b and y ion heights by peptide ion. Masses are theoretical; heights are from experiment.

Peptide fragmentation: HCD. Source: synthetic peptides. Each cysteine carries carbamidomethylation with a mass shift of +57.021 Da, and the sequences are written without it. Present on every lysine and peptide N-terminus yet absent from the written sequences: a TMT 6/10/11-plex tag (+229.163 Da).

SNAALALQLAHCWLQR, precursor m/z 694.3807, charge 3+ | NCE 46
175.1190 20 y1
303.1775 6 y2
317.2022 6 b1
416.2616 5 y3
431.2452 18 b2
450.2189 3 y6²⁺
502.2823 48 b3
573.3194 100 b4
602.3409 11 y4
686.4034 65 b5
757.4406 56 b6
762.3716 21 y5
870.5247 11 b7
899.4305 10 y6
970.4676 11 y7
998.5832 4 b8
1083.5516 7 y8
1111.6672 1 b9
1182.7043 1 b10
1211.6102 4 y9
1324.6943 1 y10

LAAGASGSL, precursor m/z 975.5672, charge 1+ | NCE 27
343.2543 64 b1
363.1874 3 y4
414.2914 81 b2
485.3285 83 b3
491.2460 3 y6
542.3500 46 b4
562.2831 7 y7
613.3871 100 b5
633.3203 17 y8
700.4191 71 b6
757.4406 37 b7
844.4726 56 b8

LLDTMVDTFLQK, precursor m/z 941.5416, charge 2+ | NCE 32
343.2543 53 b1
376.2757 45 y1
456.3383 29 b2
504.3343 35 y2
571.3653 100 b3
617.4184 21 y3
672.4130 22 b4
764.4868 15 y4
803.4534 28 b5
865.5345 54 y5
902.5219 28 b6
980.5614 34 y6
1017.5488 52 b7
1079.6299 24 y7
1118.5964 16 b8
1210.6703 14 y8
1265.6649 18 b9
1311.7180 59 y9
1378.7489 18 b10
1426.7449 27 y10
1506.8075 12 b11
1539.8290 28 y11

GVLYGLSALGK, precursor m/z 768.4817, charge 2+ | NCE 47
287.1917 78 b1
376.2757 15 y1
386.2601 100 b2
433.2972 30 y2
499.3441 53 b3
546.3813 13 y3
617.4184 8 y4
662.4075 22 b4
704.4504 10 y5
719.4290 31 b5
817.5345 3 y6
832.5130 11 b6
874.5559 5 y7
919.5450 11 b7
990.5822 4 b8
1037.6193 3 y8

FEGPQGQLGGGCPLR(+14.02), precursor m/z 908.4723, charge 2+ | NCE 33
189.1346 60 y1
377.2386 51 b1
399.2714 18 y3
506.2812 100 b2
559.3021 6 y4
563.3027 39 b3
730.3665 29 y7
788.4140 27 b5
845.4355 13 b6
971.5091 12 y9
973.4941 35 b7
1028.5305 23 y10
1086.5781 21 b8
1143.5996 9 b9
1156.5891 10 y11
1253.6420 30 y12
1257.6425 8 b11
1310.6633 63 y13
1417.6732 22 b12
1439.7059 30 y14

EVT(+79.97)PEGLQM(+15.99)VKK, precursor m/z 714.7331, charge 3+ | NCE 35
359.2128 47 b1
367.2704 5 y2²⁺
376.2757 29 y1
416.8047 7 y3²⁺
458.2812 22 b2
490.3224 6 y4²⁺
554.3516 8 y5²⁺
610.8937 4 y6²⁺
639.2952 5 b3
639.4044 19 y7²⁺
703.9257 3 y8²⁺
733.5336 12 y2
752.4521 100 y9²⁺
832.6021 6 y3
865.3906 6 b5
1035.4961 4 b7